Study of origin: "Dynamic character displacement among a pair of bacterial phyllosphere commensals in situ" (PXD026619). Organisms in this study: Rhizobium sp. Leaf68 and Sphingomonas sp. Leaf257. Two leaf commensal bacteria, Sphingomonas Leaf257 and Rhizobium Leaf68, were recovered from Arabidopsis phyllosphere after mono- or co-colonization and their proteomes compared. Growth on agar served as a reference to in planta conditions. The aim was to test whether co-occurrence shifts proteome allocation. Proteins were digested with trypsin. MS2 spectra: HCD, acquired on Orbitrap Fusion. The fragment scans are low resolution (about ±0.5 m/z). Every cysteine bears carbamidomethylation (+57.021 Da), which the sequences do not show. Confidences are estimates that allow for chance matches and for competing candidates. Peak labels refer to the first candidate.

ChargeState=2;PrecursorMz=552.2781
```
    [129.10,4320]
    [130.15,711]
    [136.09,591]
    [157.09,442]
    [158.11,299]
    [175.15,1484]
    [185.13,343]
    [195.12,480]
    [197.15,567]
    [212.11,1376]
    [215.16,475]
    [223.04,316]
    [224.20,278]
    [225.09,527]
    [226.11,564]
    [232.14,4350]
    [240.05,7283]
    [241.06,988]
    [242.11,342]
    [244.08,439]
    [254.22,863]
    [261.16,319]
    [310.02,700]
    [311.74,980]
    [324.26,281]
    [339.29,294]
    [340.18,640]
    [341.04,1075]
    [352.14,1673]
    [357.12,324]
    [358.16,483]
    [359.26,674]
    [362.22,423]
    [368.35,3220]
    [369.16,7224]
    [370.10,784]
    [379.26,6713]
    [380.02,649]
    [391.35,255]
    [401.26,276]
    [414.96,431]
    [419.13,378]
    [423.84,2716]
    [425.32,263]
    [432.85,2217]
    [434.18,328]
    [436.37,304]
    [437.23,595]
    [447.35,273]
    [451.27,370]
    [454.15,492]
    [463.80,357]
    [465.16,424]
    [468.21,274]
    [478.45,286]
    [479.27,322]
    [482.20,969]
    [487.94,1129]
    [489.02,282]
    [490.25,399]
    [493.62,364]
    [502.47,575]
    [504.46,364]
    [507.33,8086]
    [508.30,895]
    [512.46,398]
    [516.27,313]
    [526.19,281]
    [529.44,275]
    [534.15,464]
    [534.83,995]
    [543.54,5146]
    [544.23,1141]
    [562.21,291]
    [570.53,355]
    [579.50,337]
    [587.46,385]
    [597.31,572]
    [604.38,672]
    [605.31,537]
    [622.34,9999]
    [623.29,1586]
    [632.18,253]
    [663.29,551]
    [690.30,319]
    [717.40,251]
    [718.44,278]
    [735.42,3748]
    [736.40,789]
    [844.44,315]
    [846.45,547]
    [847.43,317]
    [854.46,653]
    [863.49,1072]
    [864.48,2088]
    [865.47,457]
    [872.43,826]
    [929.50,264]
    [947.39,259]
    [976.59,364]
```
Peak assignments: y(1)-H2O 157.09; y(1) 175.15; a(2) 212.11; y(2)-NH3 215.16; b(2)-NH3 223.04; y(2) 232.14; b(2) 240.05; y(4)²⁺ 254.22; y(5)²⁺ 311.74; a(3) 341.04; b(3)-NH3 352.14; y(3)-NH3 362.22; y(6)²⁺ 368.35; b(3) 369.16; b(3) isotope 370.10; y(3) 379.26; y(7)-H2O²⁺ 423.84; y(7)²⁺ 432.85; b(4) 482.20; y(8)-H2O²⁺ 487.94; y(4)-NH3 490.25; y(4) 507.33; y(4) isotope 508.30; prec-H2O²⁺ 543.54; prec-NH3²⁺ 544.23; b(5) 597.31; y(5)-H2O 604.38; y(5) 622.34; y(5) isotope 623.29; y(6)-H2O 717.40; y(6)-NH3 718.44; y(6) 735.42; y(6) isotope 736.40; y(7)-H2O 846.45; b(7)-H2O 854.46; y(7) 864.48; y(7) isotope 865.47; b(7) 872.43; b(8) 929.50
Possible peptides:
1. (pyro)-QQELDKFGR - very high, 99%
Matched intensity: 74%
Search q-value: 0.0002
Protein: Small ribosomal subunit protein uS9 (rpsI, A0A147JAZ4)
Position in protein: 47-55